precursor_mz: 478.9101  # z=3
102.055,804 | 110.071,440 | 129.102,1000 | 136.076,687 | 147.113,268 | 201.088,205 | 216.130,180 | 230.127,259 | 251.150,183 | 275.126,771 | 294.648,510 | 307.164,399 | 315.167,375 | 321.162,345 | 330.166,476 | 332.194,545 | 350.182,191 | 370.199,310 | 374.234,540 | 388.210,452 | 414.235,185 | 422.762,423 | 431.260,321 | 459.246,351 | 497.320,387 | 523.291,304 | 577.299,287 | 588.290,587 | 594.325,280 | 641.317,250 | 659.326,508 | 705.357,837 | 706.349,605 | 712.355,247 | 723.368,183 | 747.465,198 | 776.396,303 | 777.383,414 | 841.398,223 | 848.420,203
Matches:
#1 HHLAEAAE[-18.0106]YVGQK (prob. 0.70)
#2 something else (prob. 0.30)
Observed mass: 1433.708 Da
What each peak is:
  102.06 imm. E
  110.07 imm. H
  129.10 y1-H2O
  136.08 imm. Y
  147.11 y1
  201.09 internal AE
  230.13 b4++
  251.15 internal HL
  275.13 b2
  294.65 b5++
  315.17 y3-NH3
  321.16 b6-H2O++
  330.17 b6++
  332.19 y3
  370.20 b3-H2O
  388.21 b3
  414.24 y4-NH3
  431.26 y4
  459.25 b4
  577.30 y5-NH3
  588.29 b5
  594.33 y5
  641.32 b6-H2O
  659.33 b6
  705.36 y6
  712.36 b7-H2O
  776.40 y7
  841.40 b8

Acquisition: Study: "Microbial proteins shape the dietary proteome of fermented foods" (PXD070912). Experimental condition: material: tempeh; extract: SDS lysate, S-Trap tryptic peptides. Proteins were subjected to digestion with trypsin. The instrument was Orbitrap Exploris 480, and the fragmentation method was HCD.